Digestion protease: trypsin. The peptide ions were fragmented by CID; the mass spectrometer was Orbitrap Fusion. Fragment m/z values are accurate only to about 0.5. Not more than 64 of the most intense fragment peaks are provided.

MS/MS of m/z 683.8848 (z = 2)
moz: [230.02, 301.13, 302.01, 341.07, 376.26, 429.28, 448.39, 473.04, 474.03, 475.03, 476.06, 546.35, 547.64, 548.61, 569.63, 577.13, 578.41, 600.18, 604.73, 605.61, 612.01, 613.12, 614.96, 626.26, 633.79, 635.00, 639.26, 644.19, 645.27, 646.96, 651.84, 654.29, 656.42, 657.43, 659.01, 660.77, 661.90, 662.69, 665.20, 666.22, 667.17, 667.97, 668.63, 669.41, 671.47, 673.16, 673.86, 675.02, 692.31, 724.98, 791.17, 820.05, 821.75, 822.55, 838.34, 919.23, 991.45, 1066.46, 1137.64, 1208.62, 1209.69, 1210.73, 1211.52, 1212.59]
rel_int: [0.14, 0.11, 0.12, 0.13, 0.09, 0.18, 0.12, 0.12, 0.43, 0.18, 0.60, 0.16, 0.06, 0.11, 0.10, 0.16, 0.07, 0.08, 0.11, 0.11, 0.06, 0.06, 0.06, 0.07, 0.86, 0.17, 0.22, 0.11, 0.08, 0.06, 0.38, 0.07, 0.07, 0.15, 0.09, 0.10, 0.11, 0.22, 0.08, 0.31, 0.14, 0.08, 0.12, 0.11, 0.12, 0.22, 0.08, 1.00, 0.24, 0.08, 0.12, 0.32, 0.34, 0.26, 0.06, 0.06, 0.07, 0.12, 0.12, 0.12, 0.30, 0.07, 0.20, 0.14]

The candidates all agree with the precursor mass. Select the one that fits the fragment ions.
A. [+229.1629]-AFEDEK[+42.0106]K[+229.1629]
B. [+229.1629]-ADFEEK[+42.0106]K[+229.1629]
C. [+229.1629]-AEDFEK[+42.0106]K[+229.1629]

Candidate A, [+229.1629]-AFEDEK[+42.0106]K[+229.1629].

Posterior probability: 0.99
Fragment matches: {"675.02": "p-H2O^2+", "692.31": "b4", "546.35": "y2", "577.13": "b3", "657.43": "y3-H2O", "1066.46": "y6", "448.39": "b2", "301.13": "b1", "376.26": "y1", "991.45": "b6"}